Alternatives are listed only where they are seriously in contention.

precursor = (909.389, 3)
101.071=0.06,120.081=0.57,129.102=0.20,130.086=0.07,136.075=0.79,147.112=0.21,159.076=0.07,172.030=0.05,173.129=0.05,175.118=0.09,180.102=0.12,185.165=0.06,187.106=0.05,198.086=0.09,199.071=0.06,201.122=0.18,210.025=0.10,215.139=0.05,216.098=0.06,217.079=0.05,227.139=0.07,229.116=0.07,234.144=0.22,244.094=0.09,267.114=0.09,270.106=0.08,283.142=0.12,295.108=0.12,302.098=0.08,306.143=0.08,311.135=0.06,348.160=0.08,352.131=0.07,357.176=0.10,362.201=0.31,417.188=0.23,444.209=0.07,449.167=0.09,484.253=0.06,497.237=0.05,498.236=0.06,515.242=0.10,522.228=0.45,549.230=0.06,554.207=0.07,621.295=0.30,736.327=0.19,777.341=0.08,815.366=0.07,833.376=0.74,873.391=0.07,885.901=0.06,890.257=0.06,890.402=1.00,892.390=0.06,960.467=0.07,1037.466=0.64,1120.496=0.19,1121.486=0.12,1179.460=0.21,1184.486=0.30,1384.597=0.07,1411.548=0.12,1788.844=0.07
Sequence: LDQSAFDGESEYSIM[+15.9949]FGPDVC[+57.0215]GASK 0.99
Chemical formula: C116H172N28O44S2
Calculated monoisotopic mass: 2725.1524 Da
Bonds covered: 17 of 24
Source protein: Calreticulin (crtA, Q23858)
Position in protein: 117-141
Organism: Dictyostelium discoideum
Precursor neutral mass: 2725.145 Da
Stretches of unproven order: L1-D2, F6-D7, G8-E11, S13-I14, G22-A23
Assigned peaks: y1 = 147.112, y2 = 234.144, y4 = 362.201, y5 = 522.228, y6 = 621.295, y7 = 736.327, y8 = 833.376, y8^2+ = 417.188, y9 = 890.402, y10 = 1037.466, y11 = 1184.486, y13 = 1384.597, b2 = 229.116, b3 = 357.176, b4 = 444.209, b5 = 515.242, b7 = 777.341, b11 = 1179.460, y1-18 = 129.102, y1-17 = 130.086, y8-18 = 815.366, y9-17 = 873.391, y11-64 = 1120.496, b5-18 = 497.237, b13-18 = 1411.548, a2 = 201.122, int(SA) = 159.076, int(QS-18) = 198.086, int(ES-18) = 199.071, int(QS) = 216.098, int(ES) = 217.079, int(M[+15.9949]F-28) = 267.114, int(GPD) = 270.106, int(M[+15.9949]F) = 295.108, int(DGE) = 302.098, int(SAF) = 306.143, int(M[+15.9949]FG) = 352.131, int(FDGE) = 449.167, Q immonium = 101.071, F immonium = 120.081, Y immonium = 136.075

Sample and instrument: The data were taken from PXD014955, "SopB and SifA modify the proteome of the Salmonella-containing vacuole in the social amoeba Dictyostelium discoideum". Organisms in this study: Dictyostelium discoideum and Salmonella enterica subsp. enterica serovar Typhimurium str. 14028S. Experimental condition: fraction: gel slice 5. Digestion protease: trypsin. Fragmentation was carried out by HCD, with Q Exactive as the instrument.